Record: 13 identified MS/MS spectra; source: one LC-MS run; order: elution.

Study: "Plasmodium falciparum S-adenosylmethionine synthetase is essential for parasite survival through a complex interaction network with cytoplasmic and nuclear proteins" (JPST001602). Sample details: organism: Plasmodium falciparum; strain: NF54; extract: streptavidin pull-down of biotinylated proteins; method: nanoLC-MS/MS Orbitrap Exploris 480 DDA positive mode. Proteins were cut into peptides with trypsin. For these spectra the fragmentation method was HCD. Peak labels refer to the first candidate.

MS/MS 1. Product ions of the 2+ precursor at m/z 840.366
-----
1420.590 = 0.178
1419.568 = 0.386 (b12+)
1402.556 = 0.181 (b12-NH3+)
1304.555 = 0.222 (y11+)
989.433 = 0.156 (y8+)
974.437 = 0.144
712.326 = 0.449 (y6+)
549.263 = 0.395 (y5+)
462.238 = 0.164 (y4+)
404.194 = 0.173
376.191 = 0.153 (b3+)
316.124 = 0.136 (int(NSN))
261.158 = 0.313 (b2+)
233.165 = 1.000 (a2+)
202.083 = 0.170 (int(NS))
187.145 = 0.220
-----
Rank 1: FIDNSNNYYSNSNK
Match probability: 0.90
Molecular formula: C72H102N20O27
Explained intensity: 84%

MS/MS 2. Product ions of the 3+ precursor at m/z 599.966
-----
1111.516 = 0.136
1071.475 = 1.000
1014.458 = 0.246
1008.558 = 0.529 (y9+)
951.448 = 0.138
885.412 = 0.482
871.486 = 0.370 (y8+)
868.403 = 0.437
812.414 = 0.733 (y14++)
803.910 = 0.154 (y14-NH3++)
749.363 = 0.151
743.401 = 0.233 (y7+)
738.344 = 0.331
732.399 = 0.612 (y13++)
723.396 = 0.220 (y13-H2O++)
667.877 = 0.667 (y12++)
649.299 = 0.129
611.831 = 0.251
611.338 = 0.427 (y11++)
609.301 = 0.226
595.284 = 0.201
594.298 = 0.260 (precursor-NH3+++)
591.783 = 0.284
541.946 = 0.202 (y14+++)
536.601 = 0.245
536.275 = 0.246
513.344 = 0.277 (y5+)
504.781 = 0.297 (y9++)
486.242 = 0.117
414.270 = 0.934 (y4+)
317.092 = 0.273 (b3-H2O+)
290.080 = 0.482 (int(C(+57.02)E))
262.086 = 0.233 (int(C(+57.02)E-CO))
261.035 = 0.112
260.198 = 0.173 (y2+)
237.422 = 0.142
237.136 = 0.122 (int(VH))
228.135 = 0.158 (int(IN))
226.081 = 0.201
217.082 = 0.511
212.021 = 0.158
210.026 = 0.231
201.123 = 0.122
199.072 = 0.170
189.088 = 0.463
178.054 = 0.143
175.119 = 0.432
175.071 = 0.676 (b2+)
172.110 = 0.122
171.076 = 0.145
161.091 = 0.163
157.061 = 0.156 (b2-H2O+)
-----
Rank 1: SSC(+57.02)EINVHKDDVPGIK
Match probability: 0.99
Molecular formula: C75H124N22O27S
Explained intensity: 51%
Likely interfering peptide: KGEFETGFER [z=2] - y1+ at 175.119; y5+ at 609.301; y6+ at 738.344; y7+ at 885.412; y8+ at 1014.458; y9+ at 1071.475

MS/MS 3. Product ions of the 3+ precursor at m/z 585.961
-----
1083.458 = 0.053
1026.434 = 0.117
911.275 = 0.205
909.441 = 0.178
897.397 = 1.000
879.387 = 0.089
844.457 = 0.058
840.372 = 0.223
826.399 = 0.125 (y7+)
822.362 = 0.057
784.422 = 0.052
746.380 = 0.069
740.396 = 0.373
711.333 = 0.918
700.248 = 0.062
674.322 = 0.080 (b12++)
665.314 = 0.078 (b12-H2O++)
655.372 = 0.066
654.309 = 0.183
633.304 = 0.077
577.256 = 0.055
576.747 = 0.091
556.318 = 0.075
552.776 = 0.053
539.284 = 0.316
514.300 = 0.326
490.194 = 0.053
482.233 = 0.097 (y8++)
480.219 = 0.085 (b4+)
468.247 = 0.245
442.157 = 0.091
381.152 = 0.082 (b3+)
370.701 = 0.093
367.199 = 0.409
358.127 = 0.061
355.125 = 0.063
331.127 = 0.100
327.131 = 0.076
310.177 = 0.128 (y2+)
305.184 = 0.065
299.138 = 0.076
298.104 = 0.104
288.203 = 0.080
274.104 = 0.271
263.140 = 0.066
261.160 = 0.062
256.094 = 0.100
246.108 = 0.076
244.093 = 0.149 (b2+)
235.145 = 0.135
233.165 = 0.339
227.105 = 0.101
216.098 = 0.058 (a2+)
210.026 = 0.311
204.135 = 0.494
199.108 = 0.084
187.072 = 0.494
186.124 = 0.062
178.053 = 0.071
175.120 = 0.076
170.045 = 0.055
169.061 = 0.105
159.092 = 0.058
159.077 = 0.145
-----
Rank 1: NEHVISLHDTSNVYK
Match probability: 0.90
Molecular formula: C76H118N22O26
Explained intensity: 9%

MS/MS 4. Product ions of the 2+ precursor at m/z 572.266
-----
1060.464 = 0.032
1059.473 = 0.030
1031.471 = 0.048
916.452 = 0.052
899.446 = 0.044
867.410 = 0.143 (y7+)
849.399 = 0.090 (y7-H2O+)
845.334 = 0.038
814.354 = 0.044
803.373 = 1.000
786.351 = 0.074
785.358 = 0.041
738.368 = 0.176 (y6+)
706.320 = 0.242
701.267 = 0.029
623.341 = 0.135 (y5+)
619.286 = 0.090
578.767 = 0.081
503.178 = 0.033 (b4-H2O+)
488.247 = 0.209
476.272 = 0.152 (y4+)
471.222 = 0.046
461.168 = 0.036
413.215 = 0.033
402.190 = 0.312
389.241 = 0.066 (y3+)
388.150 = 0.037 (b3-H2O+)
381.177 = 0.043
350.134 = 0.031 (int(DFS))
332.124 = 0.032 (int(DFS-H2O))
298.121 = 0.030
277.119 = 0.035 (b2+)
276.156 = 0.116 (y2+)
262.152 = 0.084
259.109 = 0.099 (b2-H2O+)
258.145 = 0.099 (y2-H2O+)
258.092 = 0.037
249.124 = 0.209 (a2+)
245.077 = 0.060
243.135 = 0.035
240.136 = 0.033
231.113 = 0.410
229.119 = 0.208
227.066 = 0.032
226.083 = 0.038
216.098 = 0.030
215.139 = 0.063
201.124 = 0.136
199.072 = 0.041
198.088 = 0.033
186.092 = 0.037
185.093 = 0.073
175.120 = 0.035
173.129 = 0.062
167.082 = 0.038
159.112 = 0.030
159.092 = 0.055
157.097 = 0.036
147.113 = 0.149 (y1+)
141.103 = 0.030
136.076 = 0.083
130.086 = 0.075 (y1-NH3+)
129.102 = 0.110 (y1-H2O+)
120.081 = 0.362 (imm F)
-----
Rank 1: EFEDFSLEK
Match probability: 0.99
Molecular formula: C52H74N10O19
Explained intensity: 33%
Likely interfering peptide: LDIPSMPESR [z=2] - y1+ at 175.120; b2+ at 229.119; y2+ at 262.152; y4+ at 488.247; y5+ at 619.286; y6+ at 706.320; y7+ at 803.373; y8+ at 916.452

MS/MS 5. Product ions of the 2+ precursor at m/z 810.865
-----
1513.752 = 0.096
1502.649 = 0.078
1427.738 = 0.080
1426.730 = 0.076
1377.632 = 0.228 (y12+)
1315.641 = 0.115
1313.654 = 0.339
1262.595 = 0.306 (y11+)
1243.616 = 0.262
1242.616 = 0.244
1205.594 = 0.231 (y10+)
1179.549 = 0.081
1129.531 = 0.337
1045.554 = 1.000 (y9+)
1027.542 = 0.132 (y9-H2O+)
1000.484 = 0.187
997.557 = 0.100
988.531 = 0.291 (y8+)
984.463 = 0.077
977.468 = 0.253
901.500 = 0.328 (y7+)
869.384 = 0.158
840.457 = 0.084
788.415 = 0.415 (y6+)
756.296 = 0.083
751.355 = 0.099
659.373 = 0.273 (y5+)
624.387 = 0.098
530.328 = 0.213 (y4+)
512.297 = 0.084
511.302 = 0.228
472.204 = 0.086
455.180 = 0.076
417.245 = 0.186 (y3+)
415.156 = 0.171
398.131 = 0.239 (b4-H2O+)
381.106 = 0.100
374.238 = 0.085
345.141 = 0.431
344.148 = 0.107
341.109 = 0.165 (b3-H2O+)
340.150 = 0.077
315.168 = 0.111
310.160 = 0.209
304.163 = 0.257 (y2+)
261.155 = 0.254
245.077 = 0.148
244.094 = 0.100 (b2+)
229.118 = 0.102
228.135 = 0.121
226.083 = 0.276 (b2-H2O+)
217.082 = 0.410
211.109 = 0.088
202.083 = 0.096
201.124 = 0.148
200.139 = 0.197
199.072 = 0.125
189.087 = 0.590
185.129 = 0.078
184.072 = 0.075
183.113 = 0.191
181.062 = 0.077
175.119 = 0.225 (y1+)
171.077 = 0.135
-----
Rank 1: ENDGC(+57.02)GSLEELIER
Match probability: 0.99
Molecular formula: C64H105N19O28S
Explained intensity: 40%
Likely interfering peptide: SEQVEDINSLAIEC(+57.02)SELHINK [z=3] - b2+ at 217.082; y2+ at 261.155; b3+ at 345.141; y3+ at 374.238; y4+ at 511.302; y5+ at 624.387; y7+ at 840.457; y8+ at 1000.484; y9+ at 1129.531; y10+ at 1242.616; y11+ at 1313.654; y12+ at 1426.730

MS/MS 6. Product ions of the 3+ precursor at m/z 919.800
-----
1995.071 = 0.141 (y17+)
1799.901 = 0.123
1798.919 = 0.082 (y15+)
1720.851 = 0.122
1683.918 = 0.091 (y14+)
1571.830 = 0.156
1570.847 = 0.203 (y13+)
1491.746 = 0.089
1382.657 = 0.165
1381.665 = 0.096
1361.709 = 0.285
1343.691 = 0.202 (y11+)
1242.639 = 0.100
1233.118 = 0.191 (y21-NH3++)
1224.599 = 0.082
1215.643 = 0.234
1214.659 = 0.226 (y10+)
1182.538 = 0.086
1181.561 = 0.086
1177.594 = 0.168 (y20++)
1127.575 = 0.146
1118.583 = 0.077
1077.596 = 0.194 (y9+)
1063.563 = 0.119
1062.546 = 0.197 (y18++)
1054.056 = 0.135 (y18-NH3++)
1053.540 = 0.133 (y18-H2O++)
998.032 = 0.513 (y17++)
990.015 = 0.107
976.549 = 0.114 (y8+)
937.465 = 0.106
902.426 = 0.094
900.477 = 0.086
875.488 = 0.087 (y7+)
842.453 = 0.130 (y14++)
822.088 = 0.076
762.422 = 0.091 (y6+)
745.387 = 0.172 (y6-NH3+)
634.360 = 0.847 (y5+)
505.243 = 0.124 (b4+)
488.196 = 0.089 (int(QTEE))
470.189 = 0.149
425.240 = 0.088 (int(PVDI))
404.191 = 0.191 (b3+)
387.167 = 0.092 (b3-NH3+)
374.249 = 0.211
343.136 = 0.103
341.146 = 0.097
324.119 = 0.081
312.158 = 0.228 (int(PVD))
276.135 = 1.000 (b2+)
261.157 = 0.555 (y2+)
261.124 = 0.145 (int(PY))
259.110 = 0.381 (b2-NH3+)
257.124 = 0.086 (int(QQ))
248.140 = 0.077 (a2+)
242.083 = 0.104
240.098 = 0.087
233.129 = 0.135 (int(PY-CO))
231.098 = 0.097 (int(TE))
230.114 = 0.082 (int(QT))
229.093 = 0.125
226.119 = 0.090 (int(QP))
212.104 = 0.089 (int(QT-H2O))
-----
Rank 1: FQQTEEPVDINLEHTTLQPYINK
Match probability: 0.99
Molecular formula: C123H189N31O41
Explained intensity: 69%

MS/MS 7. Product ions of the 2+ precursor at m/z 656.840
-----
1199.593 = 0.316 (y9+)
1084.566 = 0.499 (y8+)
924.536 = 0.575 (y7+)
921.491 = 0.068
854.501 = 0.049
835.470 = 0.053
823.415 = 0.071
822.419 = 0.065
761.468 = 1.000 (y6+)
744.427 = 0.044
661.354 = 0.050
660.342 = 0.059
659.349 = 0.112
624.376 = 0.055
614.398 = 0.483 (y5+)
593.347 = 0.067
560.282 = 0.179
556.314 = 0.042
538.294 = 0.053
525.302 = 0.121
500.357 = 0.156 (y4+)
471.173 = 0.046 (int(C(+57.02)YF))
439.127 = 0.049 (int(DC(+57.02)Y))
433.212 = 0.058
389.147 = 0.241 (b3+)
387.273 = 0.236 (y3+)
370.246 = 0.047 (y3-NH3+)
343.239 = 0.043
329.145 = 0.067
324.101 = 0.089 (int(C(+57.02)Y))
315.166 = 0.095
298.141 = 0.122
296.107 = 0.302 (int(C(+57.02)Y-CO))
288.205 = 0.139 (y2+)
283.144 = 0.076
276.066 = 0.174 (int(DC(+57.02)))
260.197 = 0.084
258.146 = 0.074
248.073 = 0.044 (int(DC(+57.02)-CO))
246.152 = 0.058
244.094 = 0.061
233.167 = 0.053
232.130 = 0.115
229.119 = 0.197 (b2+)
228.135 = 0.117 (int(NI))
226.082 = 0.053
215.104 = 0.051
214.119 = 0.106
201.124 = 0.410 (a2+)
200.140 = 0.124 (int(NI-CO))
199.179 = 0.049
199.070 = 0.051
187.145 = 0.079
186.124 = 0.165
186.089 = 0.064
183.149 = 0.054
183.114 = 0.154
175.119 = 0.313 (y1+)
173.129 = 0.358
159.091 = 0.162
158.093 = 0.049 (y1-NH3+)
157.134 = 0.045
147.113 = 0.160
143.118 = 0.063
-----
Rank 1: LDC(+57.02)YFNIVLR
Match probability: 0.99
Molecular formula: C60H93N15O16S
Explained intensity: 61%

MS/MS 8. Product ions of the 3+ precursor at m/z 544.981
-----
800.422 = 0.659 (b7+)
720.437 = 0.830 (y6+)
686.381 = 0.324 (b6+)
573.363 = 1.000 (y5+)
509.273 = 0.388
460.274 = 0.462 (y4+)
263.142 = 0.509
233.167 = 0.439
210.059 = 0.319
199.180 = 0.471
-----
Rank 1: LKDTDLNLFLEALK
Match probability: 0.90
Molecular formula: C75H125N17O23
Explained intensity: 61%

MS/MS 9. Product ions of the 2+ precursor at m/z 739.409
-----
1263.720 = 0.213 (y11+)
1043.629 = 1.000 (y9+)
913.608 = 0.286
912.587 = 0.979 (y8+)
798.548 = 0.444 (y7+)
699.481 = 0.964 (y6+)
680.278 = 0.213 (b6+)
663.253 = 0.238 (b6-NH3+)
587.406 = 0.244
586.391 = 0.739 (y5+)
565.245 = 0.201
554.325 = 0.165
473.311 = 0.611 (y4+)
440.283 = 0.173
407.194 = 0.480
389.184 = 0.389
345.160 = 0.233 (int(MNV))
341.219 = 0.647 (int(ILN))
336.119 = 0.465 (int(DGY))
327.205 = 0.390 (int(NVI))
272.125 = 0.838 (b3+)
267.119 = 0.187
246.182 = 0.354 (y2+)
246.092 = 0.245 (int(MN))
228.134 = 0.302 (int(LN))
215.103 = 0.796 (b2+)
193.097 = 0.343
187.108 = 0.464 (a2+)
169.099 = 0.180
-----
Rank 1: VDGYMNVILNIVK
Match probability: 0.99
Molecular formula: C67H112N16O19S
Explained intensity: 79%

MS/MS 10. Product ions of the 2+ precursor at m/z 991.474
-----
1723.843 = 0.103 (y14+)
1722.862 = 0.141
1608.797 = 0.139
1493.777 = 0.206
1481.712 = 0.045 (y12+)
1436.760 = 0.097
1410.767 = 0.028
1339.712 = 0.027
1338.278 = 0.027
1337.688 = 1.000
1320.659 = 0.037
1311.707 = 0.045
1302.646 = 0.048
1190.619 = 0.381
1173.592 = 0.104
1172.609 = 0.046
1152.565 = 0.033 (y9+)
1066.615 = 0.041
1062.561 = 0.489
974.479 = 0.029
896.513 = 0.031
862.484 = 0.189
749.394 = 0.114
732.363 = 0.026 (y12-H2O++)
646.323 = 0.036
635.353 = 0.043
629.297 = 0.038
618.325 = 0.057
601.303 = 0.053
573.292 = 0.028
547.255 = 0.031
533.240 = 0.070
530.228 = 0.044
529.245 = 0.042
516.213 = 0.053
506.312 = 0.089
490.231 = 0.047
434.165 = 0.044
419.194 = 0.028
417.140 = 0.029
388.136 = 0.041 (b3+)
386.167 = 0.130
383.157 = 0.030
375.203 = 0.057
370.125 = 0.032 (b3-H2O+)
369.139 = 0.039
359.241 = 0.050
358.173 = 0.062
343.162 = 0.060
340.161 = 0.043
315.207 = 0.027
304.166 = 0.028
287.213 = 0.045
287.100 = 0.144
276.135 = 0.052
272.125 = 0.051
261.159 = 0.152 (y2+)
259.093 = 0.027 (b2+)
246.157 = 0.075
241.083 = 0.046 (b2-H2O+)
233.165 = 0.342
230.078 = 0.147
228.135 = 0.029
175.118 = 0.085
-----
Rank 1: EEEIDTLEEFMLEINK
Match probability: 0.90
Molecular formula: C86H136N18O33S
Explained intensity: 8%
Likely interfering peptide: FINDGVFQAELNEFLAR [z=2] - y1+ at 175.118; y2+ at 246.157; y3+ at 359.241; b3+ at 375.203; b4+ at 490.231; y4+ at 506.312; b5+ at 547.255; y5+ at 635.353; b6+ at 646.323; y6+ at 749.394; y7+ at 862.484; y9+ at 1062.561; y10+ at 1190.619; y11+ at 1337.688; y12+ at 1436.760; y13+ at 1493.777; y14+ at 1608.797

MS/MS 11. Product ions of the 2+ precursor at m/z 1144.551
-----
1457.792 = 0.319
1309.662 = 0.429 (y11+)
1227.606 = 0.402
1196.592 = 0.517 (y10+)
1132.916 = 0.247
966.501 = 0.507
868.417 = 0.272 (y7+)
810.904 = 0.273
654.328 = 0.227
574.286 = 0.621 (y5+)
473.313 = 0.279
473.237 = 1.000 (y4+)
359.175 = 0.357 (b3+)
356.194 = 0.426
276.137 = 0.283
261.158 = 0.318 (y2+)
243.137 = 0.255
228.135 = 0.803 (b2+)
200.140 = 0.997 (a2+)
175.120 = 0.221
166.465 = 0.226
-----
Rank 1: NIMTNEEFITNLFFTPDNK
Match probability: 0.90
Molecular formula: C103H154N24O33S
Explained intensity: 59%

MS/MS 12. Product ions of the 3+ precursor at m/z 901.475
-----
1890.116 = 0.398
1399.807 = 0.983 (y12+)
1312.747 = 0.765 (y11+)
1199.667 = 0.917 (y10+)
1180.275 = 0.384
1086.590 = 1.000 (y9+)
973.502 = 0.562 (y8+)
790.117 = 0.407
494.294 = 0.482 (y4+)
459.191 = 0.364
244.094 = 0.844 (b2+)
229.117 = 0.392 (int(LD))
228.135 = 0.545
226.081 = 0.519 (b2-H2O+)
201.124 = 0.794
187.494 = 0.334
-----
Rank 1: ENLNNLDIYDVSIIINDHISFLK
Match probability: 0.90
Molecular formula: C122H192N30O39
Explained intensity: 67%

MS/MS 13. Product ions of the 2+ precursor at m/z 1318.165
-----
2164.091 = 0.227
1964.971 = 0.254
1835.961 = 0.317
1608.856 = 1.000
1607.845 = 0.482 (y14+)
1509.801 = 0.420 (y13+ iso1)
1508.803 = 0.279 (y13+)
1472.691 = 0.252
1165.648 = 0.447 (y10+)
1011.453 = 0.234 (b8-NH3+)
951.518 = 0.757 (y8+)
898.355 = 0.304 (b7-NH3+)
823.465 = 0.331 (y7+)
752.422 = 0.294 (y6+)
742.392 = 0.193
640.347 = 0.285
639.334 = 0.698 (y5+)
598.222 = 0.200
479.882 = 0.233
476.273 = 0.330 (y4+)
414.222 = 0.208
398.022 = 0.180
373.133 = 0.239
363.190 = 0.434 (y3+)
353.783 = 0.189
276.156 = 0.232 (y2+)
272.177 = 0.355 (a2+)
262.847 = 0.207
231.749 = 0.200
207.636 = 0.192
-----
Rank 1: WLNEEENIVDDITIQAIYLSEK
Match probability: 0.90
Molecular formula: C118H183N27O41
Explained intensity: 56%